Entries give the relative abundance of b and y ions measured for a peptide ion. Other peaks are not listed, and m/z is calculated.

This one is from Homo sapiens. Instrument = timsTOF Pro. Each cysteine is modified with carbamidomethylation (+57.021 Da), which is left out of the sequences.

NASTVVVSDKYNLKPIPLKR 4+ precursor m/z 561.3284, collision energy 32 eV
273.119 22 b3
303.214 34 y2
362.247 35 y6++
416.298 11 y3
473.235 21 b5
501.267 21 b10++
513.351 83 y4
539.858 23 y9++
621.390 30 y10++
626.435 19 y5
671.372 9 b7
685.438 25 y11++
723.488 100 y6
742.951 22 y12++
786.467 14 y13++
836.001 26 y14++
851.583 20 y7
865.478 12 b16++
885.535 28 y15++
935.070 27 y16++
964.667 9 y8
1078.709 16 y9
1241.773 21 y10
1484.895 10 y12

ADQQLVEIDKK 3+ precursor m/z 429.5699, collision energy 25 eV
275.208 95 y2
503.319 38 y4
632.361 45 y5
731.430 100 y6
844.514 26 y7

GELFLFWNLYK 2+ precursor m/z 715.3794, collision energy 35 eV
300.155 95 b3
310.176 27 y2
423.260 41 y3
447.224 91 b4
537.303 43 y4
560.308 34 b5
707.376 45 b6
723.382 37 y5
870.451 40 y6
983.535 100 y7
1007.499 33 b8
1120.583 20 b9
1130.603 39 y8
1243.687 17 y9

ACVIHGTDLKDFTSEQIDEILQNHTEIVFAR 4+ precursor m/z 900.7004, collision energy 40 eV
232.075 41 b2
246.156 33 y2
331.143 58 b3
393.224 33 y3
444.228 36 b4
492.293 18 y4
543.788 77 y9++
548.284 65 b10++
581.286 48 b5
605.377 7 y5
605.798 64 b11++
607.817 19 y10++
638.308 38 b6
664.359 34 y11++
679.332 53 b12++
720.902 35 y12++
734.420 38 y6
739.356 54 b7
773.372 88 b14++
785.423 63 y13++
835.467 39 y7
842.936 32 y14++
854.383 37 b8
899.478 14 y15++
901.923 100 b16++
958.465 39 b17++
963.508 23 y16++
967.467 42 b9
972.526 28 y8
1015.978 44 b18++
1028.029 38 y17++
1071.545 29 y18++
1080.499 25 b19++
1086.569 50 y9
1122.069 38 y19++
1193.583 68 b21++
1195.603 65 y20++
1210.589 23 b11
1214.628 7 y10
1357.657 30 b12

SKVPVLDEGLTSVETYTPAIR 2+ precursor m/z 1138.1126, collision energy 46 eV
315.203 42 b3
511.324 33 b5
557.341 22 y5
624.408 9 b6
739.435 53 b7
821.452 66 y7
868.477 100 b8
925.499 9 b9
1049.563 45 y9
1136.595 50 y10
1139.631 34 b11
1237.642 34 y11
1350.726 56 y12
1407.748 9 y13
1651.817 39 y15

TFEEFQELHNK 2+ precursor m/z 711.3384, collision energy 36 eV
249.123 57 b2
261.156 83 y2
378.166 70 b3
398.215 100 y3
507.209 78 b4
511.299 54 y4
640.341 92 y5
654.277 49 b5
768.400 53 y6
915.468 52 y7
1044.511 11 y8
1173.553 28 y9
1320.622 38 y10

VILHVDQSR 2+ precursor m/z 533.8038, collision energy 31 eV
213.160 37 b2
390.210 20 y3
463.303 61 b4
505.237 58 y4
562.371 50 b5
604.305 75 y5
741.364 100 y6
854.448 59 y7